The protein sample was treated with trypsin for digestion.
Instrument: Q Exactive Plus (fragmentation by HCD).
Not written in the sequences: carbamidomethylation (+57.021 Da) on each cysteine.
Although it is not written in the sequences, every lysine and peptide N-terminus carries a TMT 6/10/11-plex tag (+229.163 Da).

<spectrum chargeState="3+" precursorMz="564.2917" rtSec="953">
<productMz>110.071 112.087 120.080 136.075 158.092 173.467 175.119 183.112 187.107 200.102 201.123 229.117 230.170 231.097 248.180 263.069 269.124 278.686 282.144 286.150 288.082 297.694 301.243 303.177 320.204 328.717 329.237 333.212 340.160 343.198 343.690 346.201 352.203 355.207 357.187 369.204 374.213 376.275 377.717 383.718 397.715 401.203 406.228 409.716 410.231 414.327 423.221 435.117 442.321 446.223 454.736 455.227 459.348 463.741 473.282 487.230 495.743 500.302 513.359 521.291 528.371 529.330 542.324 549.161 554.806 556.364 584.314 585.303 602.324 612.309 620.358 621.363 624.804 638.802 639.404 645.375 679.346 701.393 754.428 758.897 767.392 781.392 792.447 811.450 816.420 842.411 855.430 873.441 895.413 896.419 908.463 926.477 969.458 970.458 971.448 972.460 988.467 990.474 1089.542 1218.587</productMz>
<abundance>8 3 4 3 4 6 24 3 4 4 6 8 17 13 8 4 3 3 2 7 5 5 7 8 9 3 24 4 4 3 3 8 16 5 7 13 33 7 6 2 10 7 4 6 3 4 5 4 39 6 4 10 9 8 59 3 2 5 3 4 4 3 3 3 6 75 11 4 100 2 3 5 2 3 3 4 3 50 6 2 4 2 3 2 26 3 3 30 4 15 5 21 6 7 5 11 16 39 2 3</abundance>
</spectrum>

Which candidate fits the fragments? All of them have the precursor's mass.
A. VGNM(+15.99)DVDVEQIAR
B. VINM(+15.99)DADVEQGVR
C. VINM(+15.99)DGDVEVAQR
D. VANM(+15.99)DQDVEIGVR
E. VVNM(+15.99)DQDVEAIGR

The peptide is VINM(+15.99)DGDVEVAQR (C). b and y ions matched: 3 for A, 6 for B, 15 for C, 2 for D and 2 for E.

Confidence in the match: high
Peak identities:
Imm-R-NH3	112.087
y1-NH3	158.092
y1	175.119
AQ internal	200.102
VE-CO internal	201.123
VE internal	229.117
tag ion	230.170
M(+15.99)D internal	263.069
y2-NH3	286.150
DGD internal	288.082
a1	301.243
y2	303.177
b1	329.237
y3-NH3	357.187
y3	374.213
a2	414.327
M(+15.99)DGD internal	435.117
b2	442.321
y4	473.282
a3	528.371
b3	556.364
y5-H2O	584.314
y5-NH3	585.303
y5	602.324
b4-CH4SO	639.404
y6	701.393
b5-CH4SO	754.428
b6-CH4SO	811.450
y7	816.420
y8-H2O	855.430
y8	873.441
b7-CH4SO	926.477
y9-H2O	970.458
y9-NH3	971.448
b7-H2O	972.460
y9	988.467
b7	990.474
b8	1089.542
b9	1218.587